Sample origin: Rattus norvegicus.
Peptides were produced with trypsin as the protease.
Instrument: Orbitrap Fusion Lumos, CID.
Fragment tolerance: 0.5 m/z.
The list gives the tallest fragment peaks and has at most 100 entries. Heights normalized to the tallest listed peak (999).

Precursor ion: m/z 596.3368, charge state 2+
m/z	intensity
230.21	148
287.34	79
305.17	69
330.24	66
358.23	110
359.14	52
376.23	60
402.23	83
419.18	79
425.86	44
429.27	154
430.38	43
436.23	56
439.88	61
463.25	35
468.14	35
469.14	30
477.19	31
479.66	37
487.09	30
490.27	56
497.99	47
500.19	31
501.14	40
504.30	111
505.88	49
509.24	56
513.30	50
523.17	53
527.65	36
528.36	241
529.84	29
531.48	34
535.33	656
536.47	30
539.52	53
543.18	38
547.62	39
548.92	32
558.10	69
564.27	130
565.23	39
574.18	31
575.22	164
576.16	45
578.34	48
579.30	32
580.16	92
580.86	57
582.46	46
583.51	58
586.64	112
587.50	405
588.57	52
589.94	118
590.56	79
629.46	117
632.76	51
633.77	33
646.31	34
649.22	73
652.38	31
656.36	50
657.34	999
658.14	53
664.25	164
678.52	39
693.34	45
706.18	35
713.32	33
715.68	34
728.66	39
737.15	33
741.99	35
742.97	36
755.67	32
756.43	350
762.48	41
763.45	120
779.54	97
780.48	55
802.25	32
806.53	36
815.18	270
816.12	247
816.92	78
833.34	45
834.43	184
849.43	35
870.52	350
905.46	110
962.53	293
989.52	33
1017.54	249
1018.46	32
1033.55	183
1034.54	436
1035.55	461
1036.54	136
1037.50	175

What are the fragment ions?
y3 = 436.23, y4 = 535.33, y5 = 664.25, y6 = 763.45, y7 = 834.43, y8 = 905.46, b2 = 358.23, b3 = 429.27, b4 = 528.36, b5 = 657.34, b6 = 756.43, b7 = 870.52, b8 = 1017.54, y2-NH3 = 305.17, y3-NH3 = 419.18, y5-H2O = 646.31, a2 = 330.24, p-H2O++ = 587.50, b3 isotope = 430.38, y4 isotope = 536.47, b5 isotope = 658.14, b8 isotope = 1018.46

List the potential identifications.
[+229.1629]-GAAVEVNFR (secure, 99%)

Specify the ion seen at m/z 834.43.
That peak, m/z 834.43, is y7: the last 7 residues (AVEVNFR), charge 1+.

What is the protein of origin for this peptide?
UDP-glucuronosyltransferase 2B15 (Ugt2b15, P36511), residues 411 to 419 (shared; other genes: 1).